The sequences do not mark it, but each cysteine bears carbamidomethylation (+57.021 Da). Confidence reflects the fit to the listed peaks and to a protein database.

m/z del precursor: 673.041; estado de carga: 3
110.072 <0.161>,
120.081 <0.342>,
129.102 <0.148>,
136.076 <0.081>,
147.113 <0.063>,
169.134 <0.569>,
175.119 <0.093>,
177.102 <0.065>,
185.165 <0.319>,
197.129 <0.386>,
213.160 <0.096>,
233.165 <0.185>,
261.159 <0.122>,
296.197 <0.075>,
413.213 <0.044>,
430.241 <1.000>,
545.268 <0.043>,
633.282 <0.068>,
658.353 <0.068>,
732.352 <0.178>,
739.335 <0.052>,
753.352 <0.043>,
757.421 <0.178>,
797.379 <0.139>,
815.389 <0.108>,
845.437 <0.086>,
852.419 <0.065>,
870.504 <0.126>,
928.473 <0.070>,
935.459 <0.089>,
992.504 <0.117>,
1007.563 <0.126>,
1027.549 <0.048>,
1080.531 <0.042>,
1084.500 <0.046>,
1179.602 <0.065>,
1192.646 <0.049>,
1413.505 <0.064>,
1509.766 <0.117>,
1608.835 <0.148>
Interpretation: VIPVVSTENAHIVLDPSAR (99%)
Molecular formula: C89H149N25O28 | Theoretical neutral mass: 2016.1004 Da | Share of listed intensity explained: 61% | Observed mass: 2016.101 Da | Order not shown by the fragments: V1-I2, P3-V4, S6-E8, N9-A10, P16-A18
Fragment annotation:
110.072	immonium H
169.134	PV-CO internal
175.119	y_1
185.165	a_2
197.129	PV internal
213.160	b_2
296.197	PVV internal
413.213	y_4-NH3
430.241	y_4
545.268	y_5
658.353	y_6
757.421	y_7
870.504	y_8
1007.563	y_9
1192.646	y_11
1509.766	y_14
1608.835	y_15

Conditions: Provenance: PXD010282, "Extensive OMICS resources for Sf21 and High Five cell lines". Organisms in this study: Spodoptera frugiperda and Trichoplusia ni. Recorded for this sample: strain: Sf21; material: cells; extract: tryptic peptides, high pH reversed-phase prefractionated; method: MaxQuant Andromeda peak list, HCD FTMS. The protein sample was treated with trypsin for digestion. Fragments with a clear isotope pattern were recalculated as singly charged ions.